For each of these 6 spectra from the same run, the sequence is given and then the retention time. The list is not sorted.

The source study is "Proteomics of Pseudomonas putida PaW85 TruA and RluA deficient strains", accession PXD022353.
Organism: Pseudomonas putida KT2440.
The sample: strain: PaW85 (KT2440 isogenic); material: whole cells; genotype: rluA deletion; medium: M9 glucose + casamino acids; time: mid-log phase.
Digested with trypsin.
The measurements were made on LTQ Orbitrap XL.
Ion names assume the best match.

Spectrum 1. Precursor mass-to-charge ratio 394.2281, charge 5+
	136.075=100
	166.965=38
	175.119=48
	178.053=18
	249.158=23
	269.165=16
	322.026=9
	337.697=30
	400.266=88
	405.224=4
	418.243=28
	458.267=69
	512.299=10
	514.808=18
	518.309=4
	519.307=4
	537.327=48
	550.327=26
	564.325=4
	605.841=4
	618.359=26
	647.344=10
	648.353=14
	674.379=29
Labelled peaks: immonium Y at 136.075, y1 at 175.119, a2 at 249.158, y4(2+) at 269.165, y5(2+) at 337.697, y3 at 400.266, y7(2+) at 458.267, y13(3+) at 512.299, y8(2+) at 514.808, y4 at 537.327, y9(2+) at 550.327, y15(3+) at 564.325, y10-17(2+) at 605.841, y5 at 674.379
Top candidate: IYGVHAVQALLQHHPKR
Confidence: near certain, 99%
Not ruled out: nothing close
tR = 126.9 min

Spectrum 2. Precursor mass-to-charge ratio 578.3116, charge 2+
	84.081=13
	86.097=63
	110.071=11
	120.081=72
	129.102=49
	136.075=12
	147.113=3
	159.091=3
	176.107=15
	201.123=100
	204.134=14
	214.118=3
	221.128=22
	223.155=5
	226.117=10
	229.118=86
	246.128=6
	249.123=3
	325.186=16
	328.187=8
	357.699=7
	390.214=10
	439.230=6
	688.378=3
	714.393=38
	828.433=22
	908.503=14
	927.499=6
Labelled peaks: immonium K-17 at 84.081, immonium L/I at 86.097, immonium W at 159.091, a2 at 201.123, y2 at 204.134, internal VN at 214.118, internal PQ at 226.117, b2 at 229.118, internal PQV at 325.186, b3 at 328.187, y6(2+) at 357.699, y3 at 390.214, internal VNPQ at 439.230, y6 at 714.393, y7 at 828.433, y8 at 927.499
Top candidate: DLVNPQVWKG
Confidence: near certain, 99%
Not ruled out: nothing close
tR = 140.0 min

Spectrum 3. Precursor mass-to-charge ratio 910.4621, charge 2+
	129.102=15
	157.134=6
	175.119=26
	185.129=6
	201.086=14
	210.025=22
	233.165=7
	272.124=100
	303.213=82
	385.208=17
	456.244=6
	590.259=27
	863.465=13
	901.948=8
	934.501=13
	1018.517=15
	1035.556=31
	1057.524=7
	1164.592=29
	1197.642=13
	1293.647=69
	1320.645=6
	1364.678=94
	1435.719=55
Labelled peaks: internal AL-28 at 157.134, y1 at 175.119, internal AL at 185.129, b2 at 201.086, b3 at 272.124, y2 at 303.213, b4 at 385.208, b5 at 456.244, y7 at 863.465, parent-17(2+) at 901.948, y8 at 934.501, y9-17 at 1018.517, y9 at 1035.556, y10 at 1164.592, y11 at 1293.647, y12 at 1364.678, y13 at 1435.719
Top candidate: EAALAAEETANALFDKR
Confidence: near certain, 99%
Not ruled out: nothing close
tR = 162.2 min

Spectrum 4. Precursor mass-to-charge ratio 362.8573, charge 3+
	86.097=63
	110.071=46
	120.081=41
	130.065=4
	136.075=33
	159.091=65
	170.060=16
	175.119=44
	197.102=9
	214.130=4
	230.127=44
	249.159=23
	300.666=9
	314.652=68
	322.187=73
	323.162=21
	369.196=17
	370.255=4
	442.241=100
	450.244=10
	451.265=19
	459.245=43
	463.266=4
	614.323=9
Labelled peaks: immonium L/I at 86.097, immonium H at 110.071, immonium F at 120.081, immonium W at 159.091, y1 at 175.119, b2-17 at 197.102, b2 at 214.130, y3(2+) at 230.127, y4-17(2+) at 314.652, y2 at 322.187, y4(2+) at 323.162, b4 at 442.241, y3 at 459.245
Top candidate: GRIDWHFR
Confidence: near certain, 99%
Not ruled out: nothing close
tR = 98.5 min

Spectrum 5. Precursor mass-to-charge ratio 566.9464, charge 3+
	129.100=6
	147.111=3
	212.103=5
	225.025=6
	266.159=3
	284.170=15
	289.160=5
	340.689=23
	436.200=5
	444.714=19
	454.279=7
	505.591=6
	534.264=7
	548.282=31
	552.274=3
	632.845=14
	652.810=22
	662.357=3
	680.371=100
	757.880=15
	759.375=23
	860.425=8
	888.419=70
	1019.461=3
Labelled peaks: y1 at 147.111, internal PN at 212.103, y2-18 at 266.159, y2 at 284.170, y6(2+) at 340.689, b7-17(2+) at 436.200, b7(2+) at 444.714, y4 at 454.279, internal PEGLH at 534.264, b4 at 548.282, y6-18 at 662.357, y6 at 680.371, b6 at 759.375, a7 at 860.425, b7 at 888.419, b8 at 1019.461
Top candidate: YRVEPNEMPEGLHK
Confidence: near certain, 99%
Not ruled out: nothing close
tR = 84.4 min

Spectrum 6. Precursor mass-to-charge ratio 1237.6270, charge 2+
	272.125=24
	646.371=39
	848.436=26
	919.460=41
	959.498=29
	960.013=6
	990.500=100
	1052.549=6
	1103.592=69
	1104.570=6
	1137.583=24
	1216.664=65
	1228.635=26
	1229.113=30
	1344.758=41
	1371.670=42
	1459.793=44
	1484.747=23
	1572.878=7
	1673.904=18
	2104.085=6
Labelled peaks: b3 at 272.125, y6 at 646.371, y8 at 848.436, y9 at 919.460, y18(2+) at 959.498, y10 at 990.500, y20(2+) at 1052.549, y11 at 1103.592, y22(2+) at 1137.583, y12 at 1216.664, parent-18(2+) at 1228.635, parent-17(2+) at 1229.113, y13 at 1344.758, b13 at 1371.670, y14 at 1459.793, b14 at 1484.747, y15 at 1572.878, y16 at 1673.904, y20 at 2104.085
Top candidate: AEAVADDETLDKLIAASDAVMVAR
Confidence: near certain, 99%
Not ruled out: nothing close
tR = 229.6 min